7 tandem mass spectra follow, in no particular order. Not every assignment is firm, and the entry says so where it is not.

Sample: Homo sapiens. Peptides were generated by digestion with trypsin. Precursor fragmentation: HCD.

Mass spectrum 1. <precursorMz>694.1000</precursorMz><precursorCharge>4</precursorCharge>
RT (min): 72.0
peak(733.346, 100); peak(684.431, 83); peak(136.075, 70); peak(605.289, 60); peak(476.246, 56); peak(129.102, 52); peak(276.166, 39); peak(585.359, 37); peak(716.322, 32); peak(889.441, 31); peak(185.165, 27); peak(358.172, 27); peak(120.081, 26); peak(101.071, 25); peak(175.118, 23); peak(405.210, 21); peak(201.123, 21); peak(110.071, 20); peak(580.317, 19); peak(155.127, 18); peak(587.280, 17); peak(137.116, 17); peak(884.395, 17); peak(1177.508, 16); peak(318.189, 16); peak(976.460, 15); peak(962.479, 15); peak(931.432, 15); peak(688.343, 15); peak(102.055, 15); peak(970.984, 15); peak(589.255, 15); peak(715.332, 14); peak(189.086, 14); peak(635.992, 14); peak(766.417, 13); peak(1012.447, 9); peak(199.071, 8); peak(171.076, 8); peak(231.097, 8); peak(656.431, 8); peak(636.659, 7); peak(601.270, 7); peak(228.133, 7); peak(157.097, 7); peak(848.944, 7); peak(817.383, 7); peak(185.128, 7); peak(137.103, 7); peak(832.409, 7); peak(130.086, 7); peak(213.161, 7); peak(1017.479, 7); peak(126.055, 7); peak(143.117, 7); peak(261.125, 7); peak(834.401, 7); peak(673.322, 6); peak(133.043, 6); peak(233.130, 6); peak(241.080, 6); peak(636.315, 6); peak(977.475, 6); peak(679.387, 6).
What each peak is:
733.35	y6
684.43	b6
605.29	y5
476.25	y4
129.10	GV-CO internal
276.17	y2
585.36	b5
716.32	y6-NH3
889.44	y8
185.17	IV-CO internal
358.17	y6-H2O^2
101.07	immonium Q
175.12	y1
405.21	y3
587.28	y5-H2O
976.46	y9
962.48	b18-NH3^2
102.06	immonium E
970.98	b18^2
715.33	y6-H2O
189.09	TS internal
171.08	TS-H2O internal
231.10	TE internal
656.43	a6
228.13	VQ internal
157.10	GV internal
832.41	y7
213.16	IV internal
Top candidate: KTEIIVPEAEKEEAQTSGVQEAETR at M+1 [0.45] / KTEIIVPEAEKEEAQ[+0.9840]TSGVQEAETR [0.40]
Species: Homo sapiens

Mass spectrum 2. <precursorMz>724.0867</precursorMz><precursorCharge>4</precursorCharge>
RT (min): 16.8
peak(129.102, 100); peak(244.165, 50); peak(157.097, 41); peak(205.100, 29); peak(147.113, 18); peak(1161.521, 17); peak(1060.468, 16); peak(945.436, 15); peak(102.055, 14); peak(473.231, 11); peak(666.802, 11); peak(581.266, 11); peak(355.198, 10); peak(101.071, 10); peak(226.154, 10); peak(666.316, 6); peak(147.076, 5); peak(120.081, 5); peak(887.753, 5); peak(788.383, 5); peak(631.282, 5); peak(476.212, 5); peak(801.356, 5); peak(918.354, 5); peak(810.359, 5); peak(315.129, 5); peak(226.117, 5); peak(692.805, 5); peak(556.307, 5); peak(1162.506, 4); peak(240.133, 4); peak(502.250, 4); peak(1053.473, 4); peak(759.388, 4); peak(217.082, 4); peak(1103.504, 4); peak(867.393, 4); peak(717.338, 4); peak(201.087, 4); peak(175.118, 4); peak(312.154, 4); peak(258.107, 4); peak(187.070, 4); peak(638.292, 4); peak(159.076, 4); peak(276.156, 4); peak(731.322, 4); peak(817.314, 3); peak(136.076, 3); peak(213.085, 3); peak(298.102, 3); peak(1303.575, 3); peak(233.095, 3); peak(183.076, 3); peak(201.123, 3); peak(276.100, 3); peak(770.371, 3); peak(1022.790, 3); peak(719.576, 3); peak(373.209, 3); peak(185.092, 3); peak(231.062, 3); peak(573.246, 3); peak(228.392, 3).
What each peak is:
129.10	y1-H2O
244.17	y2
205.10	a2
147.11	y1
1161.52	y10
1060.47	y9
945.44	y8
102.06	immonium E
473.23	y8^2
666.80	b12^2
581.27	y10^2
355.20	y3-H2O
101.07	immonium Q
226.15	y2-H2O
666.32	y12^2
887.75	y24^3
788.38	b7
631.28	b11^2
476.21	b4
801.36	b15-H2O^2
810.36	b15^2
315.13	DQA internal
502.25	y4
1053.47	y19^2
759.39	y6
217.08	TD internal
201.09	AE internal
187.07	DA internal
159.08	TG internal
731.32	b13^2
233.10	b2
183.08	AE-H2O internal
770.37	b7-H2O
719.58	parent-H2O^4
373.21	y3
231.06	DD internal
Top candidate: TMKDQALKDDDAETGLTDGEEKEEPK [0.99]
Explained intensity: 74%
Species: Homo sapiens

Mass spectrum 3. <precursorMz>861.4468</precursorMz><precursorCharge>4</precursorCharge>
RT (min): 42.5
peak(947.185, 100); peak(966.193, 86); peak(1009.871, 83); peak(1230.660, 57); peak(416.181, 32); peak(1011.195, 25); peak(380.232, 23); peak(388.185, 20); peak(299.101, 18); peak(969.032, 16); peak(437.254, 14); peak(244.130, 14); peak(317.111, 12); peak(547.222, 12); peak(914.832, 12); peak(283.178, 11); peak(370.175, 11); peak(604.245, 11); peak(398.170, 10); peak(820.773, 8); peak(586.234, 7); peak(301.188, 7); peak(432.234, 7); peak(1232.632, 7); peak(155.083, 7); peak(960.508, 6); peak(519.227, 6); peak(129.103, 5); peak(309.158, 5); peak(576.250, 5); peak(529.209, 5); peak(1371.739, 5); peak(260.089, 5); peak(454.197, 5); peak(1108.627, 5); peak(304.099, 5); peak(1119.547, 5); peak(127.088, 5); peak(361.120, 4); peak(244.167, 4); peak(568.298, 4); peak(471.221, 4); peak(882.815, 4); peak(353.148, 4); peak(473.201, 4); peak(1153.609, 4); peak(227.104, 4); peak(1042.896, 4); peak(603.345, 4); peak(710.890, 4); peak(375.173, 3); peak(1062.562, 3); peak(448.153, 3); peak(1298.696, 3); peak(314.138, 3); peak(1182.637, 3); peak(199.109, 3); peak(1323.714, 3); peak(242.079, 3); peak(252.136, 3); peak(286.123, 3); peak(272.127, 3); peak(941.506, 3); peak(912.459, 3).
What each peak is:
947.19	y30^3
966.19	y31^3
1009.87	y32^3
1230.66	y26^2
416.18	b5
380.23	PPGK internal
388.19	a5
299.10	b4-H2O
969.03	y20^2
437.25	PGKPG internal
244.13	SGV internal
317.11	b4
547.22	b6
914.83	y29^3
283.18	y3-H2O
370.18	PSGQ internal
604.25	b7
398.17	b5-H2O
820.77	y26^3
586.23	b7-H2O
301.19	y3
155.08	GP internal
960.51	y20-NH3^2
519.23	a6
129.10	y1-H2O
309.16	GPPG internal
576.25	a7
529.21	b6-H2O
1371.74	y29^2
260.09	b3
1119.55	b13-H2O
127.09	GP-CO internal
244.17	y2
1153.61	y24^2
1042.90	y33^3
375.17	SGVM internal
242.08	b3-H2O
252.14	GPP internal
286.12	MGP internal
Top candidate: GDSGVMGPPGKPGPSGQPGRPGPPGPPPAGQLIM[+15.9949]GPK [0.25] / GDSGVMGPPGKPGPSGQPGRPGPP[+15.9949]GPPPAGQLIMGPK [0.15] / GDSGVMGPPGKPGPSGQPGRPGP[+15.9949]PGPPPAGQLIMGPK [0.15] / GDSGVMGPPGKPGPSGQP[+15.9949]GRPGPPGPPPAGQLIMGPK [0.15]

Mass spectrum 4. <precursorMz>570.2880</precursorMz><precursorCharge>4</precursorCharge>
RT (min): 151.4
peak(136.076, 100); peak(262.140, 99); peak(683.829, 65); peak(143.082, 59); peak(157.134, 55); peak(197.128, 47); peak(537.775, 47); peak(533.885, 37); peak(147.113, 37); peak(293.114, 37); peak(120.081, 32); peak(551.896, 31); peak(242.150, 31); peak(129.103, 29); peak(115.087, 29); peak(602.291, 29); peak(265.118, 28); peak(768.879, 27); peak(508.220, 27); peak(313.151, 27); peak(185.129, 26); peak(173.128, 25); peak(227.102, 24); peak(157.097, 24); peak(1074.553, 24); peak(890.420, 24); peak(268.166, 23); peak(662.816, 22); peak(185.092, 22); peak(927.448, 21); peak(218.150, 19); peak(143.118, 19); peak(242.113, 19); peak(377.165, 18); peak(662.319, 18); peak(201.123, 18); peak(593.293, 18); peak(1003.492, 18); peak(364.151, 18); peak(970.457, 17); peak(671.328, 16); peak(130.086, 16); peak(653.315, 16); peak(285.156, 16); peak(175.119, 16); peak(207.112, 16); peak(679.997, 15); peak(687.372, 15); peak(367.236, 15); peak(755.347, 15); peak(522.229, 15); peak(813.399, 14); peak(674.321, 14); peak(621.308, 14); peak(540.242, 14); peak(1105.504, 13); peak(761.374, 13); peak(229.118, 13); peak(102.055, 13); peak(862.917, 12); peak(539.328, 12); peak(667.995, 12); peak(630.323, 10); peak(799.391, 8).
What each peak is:
136.08	immonium Y
262.14	y2
683.83	y11^2
143.08	b2
157.13	AL-CO internal
197.13	VP internal
537.78	y9^2
147.11	y1
293.11	YE internal
242.15	b3
129.10	y1-H2O
115.09	a2
602.29	y10^2
265.12	YE-CO internal
768.88	y13^2
313.15	PSGA internal
185.13	AL internal
157.10	PS-CO internal
1074.55	y9
890.42	y7
268.17	AVP internal
185.09	PS internal
242.11	PSG internal
377.17	y3
593.29	y10-H2O^2
1003.49	y8
364.15	YEA internal
970.46	y18^2
130.09	y1-NH3
761.37	y6
102.06	immonium E
862.92	y15^2
799.39	b10
Top candidate: AAVPSGASTGIYEALELRDN[+0.9840]DK [0.99]
Explained intensity: 65%
Species: Homo sapiens

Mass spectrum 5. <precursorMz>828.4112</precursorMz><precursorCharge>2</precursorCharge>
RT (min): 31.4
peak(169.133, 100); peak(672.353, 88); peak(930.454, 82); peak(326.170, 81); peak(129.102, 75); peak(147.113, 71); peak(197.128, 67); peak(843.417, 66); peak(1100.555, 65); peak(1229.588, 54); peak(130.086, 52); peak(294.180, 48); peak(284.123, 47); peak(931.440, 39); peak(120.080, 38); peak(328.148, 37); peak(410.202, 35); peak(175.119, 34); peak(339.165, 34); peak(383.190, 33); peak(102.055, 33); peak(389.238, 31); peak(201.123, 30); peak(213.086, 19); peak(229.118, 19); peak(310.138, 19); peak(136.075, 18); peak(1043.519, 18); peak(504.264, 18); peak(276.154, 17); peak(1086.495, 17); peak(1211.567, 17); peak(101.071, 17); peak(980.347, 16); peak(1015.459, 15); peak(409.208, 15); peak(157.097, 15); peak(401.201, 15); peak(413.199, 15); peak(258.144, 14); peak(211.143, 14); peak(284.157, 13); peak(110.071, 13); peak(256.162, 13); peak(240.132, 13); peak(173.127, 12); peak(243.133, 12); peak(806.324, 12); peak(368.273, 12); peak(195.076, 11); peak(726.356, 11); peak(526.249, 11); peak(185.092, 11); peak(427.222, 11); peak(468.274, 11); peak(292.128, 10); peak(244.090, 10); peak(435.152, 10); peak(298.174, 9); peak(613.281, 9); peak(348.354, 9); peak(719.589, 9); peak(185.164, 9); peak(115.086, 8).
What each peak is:
672.35	y6
930.45	y9
326.17	PVE internal
129.10	y1-H2O
147.11	y1
843.42	y8
1100.56	y11
1229.59	y12
130.09	y1-NH3
284.12	PAD internal
328.15	b3
383.19	PVEG internal
102.06	immonium E
389.24	y3
213.09	b2-H2O
310.14	b3-H2O
1043.52	y10
504.26	y4
276.15	y2
409.21	b4-H2O
413.20	SPVE internal
258.14	y2-H2O
284.16	SPV internal
726.36	b7
526.25	PADLE internal
427.22	b4
613.28	b6
Top candidate: [+42.0106]-TSPVEGLSGNPADLEK [0.99]
Explained intensity: 56%
Species: Homo sapiens

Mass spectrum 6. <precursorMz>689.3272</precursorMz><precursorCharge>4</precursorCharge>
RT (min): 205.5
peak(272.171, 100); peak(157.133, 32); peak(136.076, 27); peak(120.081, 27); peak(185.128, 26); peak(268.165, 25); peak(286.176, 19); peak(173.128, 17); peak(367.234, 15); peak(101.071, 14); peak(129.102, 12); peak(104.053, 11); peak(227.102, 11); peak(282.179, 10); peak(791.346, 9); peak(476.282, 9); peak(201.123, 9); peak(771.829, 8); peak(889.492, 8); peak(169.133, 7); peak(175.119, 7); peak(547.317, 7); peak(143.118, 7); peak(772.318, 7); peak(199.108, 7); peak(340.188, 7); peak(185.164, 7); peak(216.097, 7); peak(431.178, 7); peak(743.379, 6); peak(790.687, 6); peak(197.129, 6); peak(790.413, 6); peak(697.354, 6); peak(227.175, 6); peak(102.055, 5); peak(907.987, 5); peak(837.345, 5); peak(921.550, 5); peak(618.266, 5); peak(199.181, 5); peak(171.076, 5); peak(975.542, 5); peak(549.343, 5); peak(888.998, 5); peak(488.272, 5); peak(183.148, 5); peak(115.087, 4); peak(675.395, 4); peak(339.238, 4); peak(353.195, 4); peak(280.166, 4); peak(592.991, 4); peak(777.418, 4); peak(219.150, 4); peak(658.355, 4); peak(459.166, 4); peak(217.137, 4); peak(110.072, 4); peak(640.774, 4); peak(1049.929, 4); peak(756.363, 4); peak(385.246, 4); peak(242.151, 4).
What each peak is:
272.17	y2
157.13	a2
120.08	immonium F
185.13	b2
268.17	b3-H2O
286.18	b3
173.13	TV-CO internal
367.23	b4-H2O
101.07	immonium Q
104.05	immonium M
227.10	PE internal
201.12	TV internal
771.83	y13^2
169.13	VP-CO internal
175.12	y1
199.11	PE-CO internal
340.19	PEL internal
790.69	y20^3
197.13	VP internal
697.35	PELTQQ internal
102.06	immonium E
837.35	y14^2
618.27	y5
640.77	y11^2
385.25	b4
Top candidate: ALTVPELTQQMFDSKNMMAAC[+57.0215]DPR [0.50] / ALTVPELTQQMFDAKNM[+15.9949]MAAC[+57.0215]DPR [0.40]

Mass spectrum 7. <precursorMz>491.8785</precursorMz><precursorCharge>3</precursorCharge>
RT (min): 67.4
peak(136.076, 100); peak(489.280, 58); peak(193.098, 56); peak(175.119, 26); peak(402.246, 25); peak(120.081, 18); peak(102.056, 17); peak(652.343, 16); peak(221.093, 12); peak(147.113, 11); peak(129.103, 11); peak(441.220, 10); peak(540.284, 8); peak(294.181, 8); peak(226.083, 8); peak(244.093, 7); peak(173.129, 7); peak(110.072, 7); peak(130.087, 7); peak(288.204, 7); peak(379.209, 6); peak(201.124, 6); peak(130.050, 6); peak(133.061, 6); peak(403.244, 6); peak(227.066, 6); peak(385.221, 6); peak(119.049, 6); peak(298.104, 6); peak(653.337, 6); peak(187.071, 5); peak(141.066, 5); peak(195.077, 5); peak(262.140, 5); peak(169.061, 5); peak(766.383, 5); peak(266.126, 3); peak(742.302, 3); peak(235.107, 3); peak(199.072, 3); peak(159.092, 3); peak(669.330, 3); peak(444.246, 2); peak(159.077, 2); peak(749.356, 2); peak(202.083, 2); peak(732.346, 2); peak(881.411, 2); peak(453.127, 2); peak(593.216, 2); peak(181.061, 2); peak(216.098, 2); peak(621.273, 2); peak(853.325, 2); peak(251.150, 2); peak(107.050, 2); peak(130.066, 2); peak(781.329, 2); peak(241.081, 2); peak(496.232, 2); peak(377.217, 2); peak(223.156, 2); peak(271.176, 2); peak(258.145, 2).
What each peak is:
136.08	immonium Y
489.28	y4
193.10	a2
175.12	y1
402.25	y3
102.06	immonium E
652.34	y5
221.09	b2
226.08	EN-H2O internal
244.09	EN internal
288.20	y2
385.22	y3-NH3
766.38	y6
749.36	y6-NH3
202.08	SN internal
881.41	y7
593.22	b5
216.10	EN-CO internal
271.18	y2-NH3
Top candidate: GYENEDNYSNIR [0.90]
Explained intensity: 62%
Species: Homo sapiens